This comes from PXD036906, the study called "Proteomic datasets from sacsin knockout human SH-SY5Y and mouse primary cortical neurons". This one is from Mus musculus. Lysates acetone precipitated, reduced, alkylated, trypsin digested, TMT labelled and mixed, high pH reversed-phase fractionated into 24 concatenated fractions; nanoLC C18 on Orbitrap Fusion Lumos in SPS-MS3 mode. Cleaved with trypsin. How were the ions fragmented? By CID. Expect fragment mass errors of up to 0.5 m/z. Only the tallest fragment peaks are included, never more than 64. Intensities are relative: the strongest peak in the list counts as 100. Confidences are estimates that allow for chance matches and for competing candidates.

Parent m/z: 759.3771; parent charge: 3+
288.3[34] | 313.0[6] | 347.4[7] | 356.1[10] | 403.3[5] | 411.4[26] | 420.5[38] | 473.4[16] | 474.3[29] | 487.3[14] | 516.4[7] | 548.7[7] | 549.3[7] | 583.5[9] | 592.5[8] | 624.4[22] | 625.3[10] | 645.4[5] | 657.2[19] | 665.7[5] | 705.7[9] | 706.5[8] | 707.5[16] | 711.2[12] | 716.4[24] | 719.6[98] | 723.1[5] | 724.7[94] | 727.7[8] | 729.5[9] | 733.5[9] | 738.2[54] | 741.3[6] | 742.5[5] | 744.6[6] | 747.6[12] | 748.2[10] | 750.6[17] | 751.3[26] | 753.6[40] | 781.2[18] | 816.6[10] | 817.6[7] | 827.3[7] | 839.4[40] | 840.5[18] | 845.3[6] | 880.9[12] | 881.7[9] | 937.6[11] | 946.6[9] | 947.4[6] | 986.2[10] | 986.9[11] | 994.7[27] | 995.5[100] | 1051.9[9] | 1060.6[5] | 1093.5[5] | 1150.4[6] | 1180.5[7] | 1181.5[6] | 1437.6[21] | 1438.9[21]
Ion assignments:
mz,ion
288.3,y2+
313.0,b4++
356.1,b5++ or b2-H2O+
403.3,y3+
420.5,b6++
487.3,b3+
516.4,y4+
548.7,b8++
583.5,b9-H2O++
592.5,b9++
624.4,b4+
625.3,b4+ isotope
645.4,y5+
665.7,b10++
707.5,b11-H2O++
716.4,y6+ or b11++
719.6,y12++
753.6,prec-H2O+++
781.2,b12++
816.6,b13++
839.4,b6+
840.5,b6+ isotope
845.3,y7+
880.9,b14++
937.6,b15++
946.6,y8+
947.4,y8+ isotope
995.5,y17++
1051.9,b17++
1093.5,y9+
1180.5,y10+
1181.5,y10+ isotope
1437.6,y12+
Peptide call: (+229.16)-GSIHSQPC(+57.02)SFTEAEIDIR (confidence 0.99)
Modified residues: a TMT 6/10/11-plex tag on the N-terminus and carbamidomethylation on C8
Monoisotopic mass: 2275.1106 Da
Precursor mass error: -0.5 ppm
Explained intensity: 56%
Cleavages seen: 14 of 17
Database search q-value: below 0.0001
From protein: Protein MON2 homolog (Mon2, Q80TL7)
Protein's organism: Mus musculus
Stretches of unproven order: S2-I3, S5-Q6, P7-C8